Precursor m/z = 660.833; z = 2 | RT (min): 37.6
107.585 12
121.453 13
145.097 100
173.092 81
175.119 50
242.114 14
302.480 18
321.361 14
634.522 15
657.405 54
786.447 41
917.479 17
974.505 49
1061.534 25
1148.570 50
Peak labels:
175.119	y1
657.405	y6
786.447	y7
917.479	y8
974.505	y9
1061.534	y10
1148.570	y11
173.092	b2
242.114	b3-H2O
145.097	a2
Sequence: TASSGMEALQVAR
Assignment confidence: 99%
Molecular formula: C53H93N17O20S | Theoretical neutral mass: 1319.6503 Da | Intensity explained: 87% | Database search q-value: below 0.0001 | Precursor neutral mass: 1319.651 Da | Residues whose order the peaks leave open: T1-A2, A8-A12

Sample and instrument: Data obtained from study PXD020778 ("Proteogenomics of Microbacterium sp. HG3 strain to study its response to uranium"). The biological material was derived from Microbacterium sp. The sample: strain: HG3. Proteolysis: trypsin. Instrument | Q Exactive HF.